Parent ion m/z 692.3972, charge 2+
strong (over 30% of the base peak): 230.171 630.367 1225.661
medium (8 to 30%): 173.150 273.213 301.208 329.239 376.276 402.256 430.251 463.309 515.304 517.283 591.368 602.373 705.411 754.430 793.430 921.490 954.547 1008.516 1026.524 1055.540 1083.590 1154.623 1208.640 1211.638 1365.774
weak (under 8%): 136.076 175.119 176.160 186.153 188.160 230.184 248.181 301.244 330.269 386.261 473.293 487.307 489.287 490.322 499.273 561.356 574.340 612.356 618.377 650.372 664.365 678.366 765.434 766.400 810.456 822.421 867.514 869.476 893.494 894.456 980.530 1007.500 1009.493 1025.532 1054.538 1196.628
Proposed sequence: (+229.16)-ASEIYSQK(+229.16)
Certainty: 50%
Alternative assignments: (+229.16)-AESIYSQK(+229.16) [40%]
Measured neutral mass: 1382.780 Da
Explained peaks, assuming the first: 136.076 -> imm. Y; 230.171 -> intact tag; 273.213 -> a(1); 301.208 -> b(1); 376.276 -> y(1); 487.307 -> y(2)-NH3; 489.287 -> a(3); 499.273 -> b(3)-H2O; 517.283 -> b(3); 574.340 -> y(3)-NH3; 591.368 -> y(3); 602.373 -> a(4); 612.356 -> b(4)-H2O; 630.367 -> b(4); 754.430 -> y(4); 765.434 -> a(5); 793.430 -> b(5); 867.514 -> y(5); 980.530 -> a(7); 1008.516 -> b(7); 1083.590 -> y(7)

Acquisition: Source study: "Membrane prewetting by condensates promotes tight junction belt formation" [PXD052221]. Taxon: Canis lupus familiaris. Recorded for this sample: strain: MDCK-II. The proteins had been digested by trypsin. MS/MS acquired on Orbitrap Fusion Lumos.